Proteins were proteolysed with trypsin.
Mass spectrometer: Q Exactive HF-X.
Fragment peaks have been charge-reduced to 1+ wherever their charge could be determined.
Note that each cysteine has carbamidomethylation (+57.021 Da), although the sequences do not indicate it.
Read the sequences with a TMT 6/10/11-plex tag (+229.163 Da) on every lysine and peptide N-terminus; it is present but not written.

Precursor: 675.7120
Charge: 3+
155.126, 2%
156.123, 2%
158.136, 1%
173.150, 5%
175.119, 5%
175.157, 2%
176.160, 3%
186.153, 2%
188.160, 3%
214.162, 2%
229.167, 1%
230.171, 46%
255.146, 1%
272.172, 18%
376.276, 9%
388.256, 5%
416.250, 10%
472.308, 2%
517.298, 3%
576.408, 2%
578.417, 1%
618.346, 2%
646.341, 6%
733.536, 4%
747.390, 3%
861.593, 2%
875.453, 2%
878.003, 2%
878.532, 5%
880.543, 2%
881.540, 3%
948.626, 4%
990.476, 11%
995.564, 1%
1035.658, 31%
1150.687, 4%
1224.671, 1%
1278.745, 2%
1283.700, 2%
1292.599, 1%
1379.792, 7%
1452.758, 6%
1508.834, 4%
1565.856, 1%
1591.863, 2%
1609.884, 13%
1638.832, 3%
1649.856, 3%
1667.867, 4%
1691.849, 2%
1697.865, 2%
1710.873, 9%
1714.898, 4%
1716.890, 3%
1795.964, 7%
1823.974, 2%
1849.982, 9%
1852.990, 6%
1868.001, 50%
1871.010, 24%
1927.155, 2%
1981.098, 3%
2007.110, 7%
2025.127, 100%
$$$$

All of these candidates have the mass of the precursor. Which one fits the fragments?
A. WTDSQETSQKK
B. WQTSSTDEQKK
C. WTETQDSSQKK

Pick C, WTETQDSSQKK. Counting the matched b and y ions gives 10 for A, 7 for B and 18 for C.

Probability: 99%
Peaks accounted for:
mz,ion
230.171,intact tag
376.276,y1
388.256,a1
416.250,b1
517.298,b2
618.346,a3
646.341,b3
733.536,y2
747.390,b4
861.593,y3
875.453,b5
948.626,y4
990.476,b6
1035.658,y5
1150.687,y6
1278.745,y7
1292.599,b9
1379.792,y8
1508.834,y9
1591.863,y10-H2O
1609.884,y10
1649.856,b10
2025.127,precursor